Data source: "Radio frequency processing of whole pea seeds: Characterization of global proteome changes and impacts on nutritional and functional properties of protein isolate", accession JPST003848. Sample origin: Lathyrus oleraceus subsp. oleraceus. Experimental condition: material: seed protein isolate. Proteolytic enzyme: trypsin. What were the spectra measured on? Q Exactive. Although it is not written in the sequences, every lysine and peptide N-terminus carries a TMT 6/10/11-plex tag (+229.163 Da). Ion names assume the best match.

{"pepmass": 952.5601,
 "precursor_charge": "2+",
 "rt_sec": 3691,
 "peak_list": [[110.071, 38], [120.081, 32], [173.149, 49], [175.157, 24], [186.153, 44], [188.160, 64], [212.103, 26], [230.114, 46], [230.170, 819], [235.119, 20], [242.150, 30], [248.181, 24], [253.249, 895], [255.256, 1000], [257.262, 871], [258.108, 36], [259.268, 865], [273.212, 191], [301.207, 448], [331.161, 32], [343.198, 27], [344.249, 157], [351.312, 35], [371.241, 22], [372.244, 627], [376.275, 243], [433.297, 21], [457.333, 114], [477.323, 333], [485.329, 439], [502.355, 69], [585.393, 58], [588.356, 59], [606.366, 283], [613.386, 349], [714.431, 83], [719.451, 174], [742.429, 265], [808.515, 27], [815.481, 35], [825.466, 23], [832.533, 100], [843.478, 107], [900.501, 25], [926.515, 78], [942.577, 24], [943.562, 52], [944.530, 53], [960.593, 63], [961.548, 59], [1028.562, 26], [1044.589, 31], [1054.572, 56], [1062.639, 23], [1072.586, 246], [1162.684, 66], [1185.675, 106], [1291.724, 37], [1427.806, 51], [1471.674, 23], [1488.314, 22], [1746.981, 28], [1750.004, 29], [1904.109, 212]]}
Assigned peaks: y1 (376.28), y2 (477.32), y3 (606.37), y4 (719.45), y5 (832.53), y6 (960.59), y8 (1162.68), y9 (1291.72), b1 (301.21), b2 (372.24), b3 (485.33), b4 (613.39), b5 (742.43), b6 (843.48), b7 (944.53), b8 (1072.59), b9 (1185.68), b11 (1427.81), y3-18 (588.36), y6-18 (942.58), b6-18 (825.47), b7-18 (926.52), b8-18 (1054.57), a1 (273.21), a2 (344.25), a3 (457.33), a4 (585.39), a5 (714.43), a6 (815.48), a8 (1044.59), prec-18^2+ (943.56), prec (1904.11), internal TQ-18 (212.10), internal TQ (230.11), internal LQ (242.15), internal QE (258.11), internal TTQ (331.16), internal TQL (343.20), whole tag (230.17)
Candidate peptides:
  AALQETTQLIETK	99%
Theoretical neutral mass: 1903.1032 Da | Intensity explained: 59% | Source protein: Serine protease eda2 (KIW84_042964, A0A9D4XE43) | Location: 226-238